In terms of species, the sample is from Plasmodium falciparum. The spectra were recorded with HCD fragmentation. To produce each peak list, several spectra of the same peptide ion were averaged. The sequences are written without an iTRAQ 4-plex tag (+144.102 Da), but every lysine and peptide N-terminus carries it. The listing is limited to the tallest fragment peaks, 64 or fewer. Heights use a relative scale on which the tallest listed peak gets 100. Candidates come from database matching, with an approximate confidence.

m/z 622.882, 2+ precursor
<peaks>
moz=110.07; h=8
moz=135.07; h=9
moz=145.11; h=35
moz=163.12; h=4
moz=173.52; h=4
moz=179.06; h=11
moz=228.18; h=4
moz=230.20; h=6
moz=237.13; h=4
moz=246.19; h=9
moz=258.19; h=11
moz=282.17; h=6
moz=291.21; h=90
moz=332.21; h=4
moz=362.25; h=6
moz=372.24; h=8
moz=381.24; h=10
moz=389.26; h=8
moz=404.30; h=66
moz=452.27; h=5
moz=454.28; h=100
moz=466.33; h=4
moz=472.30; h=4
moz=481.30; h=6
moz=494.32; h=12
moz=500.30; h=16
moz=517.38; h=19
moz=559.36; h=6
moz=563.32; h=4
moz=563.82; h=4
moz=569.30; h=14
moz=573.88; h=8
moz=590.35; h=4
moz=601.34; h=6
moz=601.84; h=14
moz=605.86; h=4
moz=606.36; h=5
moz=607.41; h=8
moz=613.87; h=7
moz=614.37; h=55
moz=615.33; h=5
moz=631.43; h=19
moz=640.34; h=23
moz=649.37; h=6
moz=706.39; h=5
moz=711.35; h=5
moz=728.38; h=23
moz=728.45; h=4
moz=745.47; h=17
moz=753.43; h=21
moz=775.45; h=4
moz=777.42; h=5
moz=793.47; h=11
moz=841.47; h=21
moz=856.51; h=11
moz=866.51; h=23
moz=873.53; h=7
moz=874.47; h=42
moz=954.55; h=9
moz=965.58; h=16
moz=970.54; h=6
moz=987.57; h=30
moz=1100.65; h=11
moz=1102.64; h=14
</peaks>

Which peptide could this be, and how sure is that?
INQNNILK
Assignment confidence: 0.99
Other possibilities: none

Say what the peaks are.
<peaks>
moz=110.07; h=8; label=unassigned
moz=135.07; h=9; label=unassigned
moz=145.11; h=35; label=tag ion
moz=163.12; h=4; label=unassigned
moz=173.52; h=4; label=unassigned
moz=179.06; h=11; label=unassigned
moz=228.18; h=4; label=unassigned
moz=230.20; h=6; label=a1
moz=237.13; h=4; label=unassigned
moz=246.19; h=9; label=unassigned
moz=258.19; h=11; label=b1
moz=282.17; h=6; label=unassigned
moz=291.21; h=90; label=y1
moz=332.21; h=4; label=unassigned
moz=362.25; h=6; label=unassigned
moz=372.24; h=8; label=b2
moz=381.24; h=10; label=unassigned
moz=389.26; h=8; label=unassigned
moz=404.30; h=66; label=y2
moz=452.27; h=5; label=unassigned
moz=454.28; h=100; label=unassigned
moz=466.33; h=4; label=unassigned
moz=472.30; h=4; label=a3
moz=481.30; h=6; label=unassigned
moz=494.32; h=12; label=unassigned
moz=500.30; h=16; label=b3
moz=517.38; h=19; label=y3
moz=559.36; h=6; label=unassigned
moz=563.32; h=4; label=unassigned
moz=563.82; h=4; label=unassigned
moz=569.30; h=14; label=unassigned
moz=573.88; h=8; label=unassigned
moz=590.35; h=4; label=unassigned
moz=601.34; h=6; label=unassigned
moz=601.84; h=14; label=unassigned
moz=605.86; h=4; label=unassigned
moz=606.36; h=5; label=unassigned
moz=607.41; h=8; label=unassigned
moz=613.87; h=7; label=parent-H2O++
moz=614.37; h=55; label=parent-NH3++
moz=615.33; h=5; label=unassigned
moz=631.43; h=19; label=y4
moz=640.34; h=23; label=unassigned
moz=649.37; h=6; label=unassigned
moz=706.39; h=5; label=unassigned
moz=711.35; h=5; label=b5-NH3
moz=728.38; h=23; label=b5
moz=728.45; h=4; label=y5-NH3
moz=745.47; h=17; label=y5
moz=753.43; h=21; label=unassigned
moz=775.45; h=4; label=unassigned
moz=777.42; h=5; label=unassigned
moz=793.47; h=11; label=unassigned
moz=841.47; h=21; label=b6
moz=856.51; h=11; label=y6-NH3
moz=866.51; h=23; label=unassigned
moz=873.53; h=7; label=y6
moz=874.47; h=42; label=unassigned
moz=954.55; h=9; label=b7
moz=965.58; h=16; label=unassigned
moz=970.54; h=6; label=y7-NH3
moz=987.57; h=30; label=y7
moz=1100.65; h=11; label=unassigned
moz=1102.64; h=14; label=unassigned
</peaks>

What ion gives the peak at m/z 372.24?
m/z 372.24 is due to b2, that is, the first 2 residues (IN), charge 1+.

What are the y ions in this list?
y1, y2, y3, y4, y5, y6 and y7.

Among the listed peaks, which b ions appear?
b1, b2, b3, b5, b6 and b7.